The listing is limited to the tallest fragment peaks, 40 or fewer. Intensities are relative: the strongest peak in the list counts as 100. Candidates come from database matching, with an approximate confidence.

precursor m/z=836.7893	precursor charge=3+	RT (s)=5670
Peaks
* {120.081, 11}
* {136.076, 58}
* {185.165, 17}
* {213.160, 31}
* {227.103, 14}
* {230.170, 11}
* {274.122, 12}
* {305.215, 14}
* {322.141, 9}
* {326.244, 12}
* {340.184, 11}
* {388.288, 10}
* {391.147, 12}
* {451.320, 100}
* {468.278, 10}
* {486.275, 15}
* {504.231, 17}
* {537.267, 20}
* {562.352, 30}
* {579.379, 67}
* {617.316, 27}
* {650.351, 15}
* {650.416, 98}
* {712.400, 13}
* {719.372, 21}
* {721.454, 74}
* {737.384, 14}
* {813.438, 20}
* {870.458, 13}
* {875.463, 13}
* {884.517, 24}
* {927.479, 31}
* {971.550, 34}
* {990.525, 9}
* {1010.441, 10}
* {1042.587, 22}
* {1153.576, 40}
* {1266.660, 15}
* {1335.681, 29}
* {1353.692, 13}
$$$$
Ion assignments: 136.076 [imm Y], 185.165 [a2+], 213.160 [b2+], 227.103 [internal PE], 274.122 [internal IC[Carbamidomethyl]], 305.215 [tag ion], 322.141 [internal ASY], 326.244 [b3+], 451.320 [y1+], 486.275 [b4+], 537.267 [internal PVGGPE], 562.352 [y2-NH3+], 579.379 [y2+], 617.316 [b5+], 650.416 [y3+], 721.454 [y4+], 813.438 [b7+], 870.458 [b8+], 884.517 [y5+], 927.479 [b9+], 971.550 [y6+], 1042.587 [y7+], 1153.576 [b11+], 1266.660 [b12+], 1335.681 [b13-H2O+], 1353.692 [b13+]
Suggested sequence: VLIC[Carbamidomethyl]MPVGGPELSLASYAAQK[TMTpro]
Estimated confidence: 99%
Modifications: carbamidomethylation on C4 and a TMTpro tag on K21 | Chemical formula: C106[13C]7H187N25[15N]2O32S2 | Calculated mass: 2507.3452 Da | Error: +0.3 ppm | Share of listed intensity explained: 83% | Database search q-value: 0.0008 | Protein: Phosphatase and actin regulator 1 (Phactr1, P62024) | Taxon: Rattus norvegicus

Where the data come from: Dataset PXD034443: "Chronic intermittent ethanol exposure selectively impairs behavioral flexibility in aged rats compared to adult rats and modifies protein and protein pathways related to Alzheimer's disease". The analysed material came from Rattus norvegicus. Protease for the digest: trypsin. Instrument: Q Exactive HF.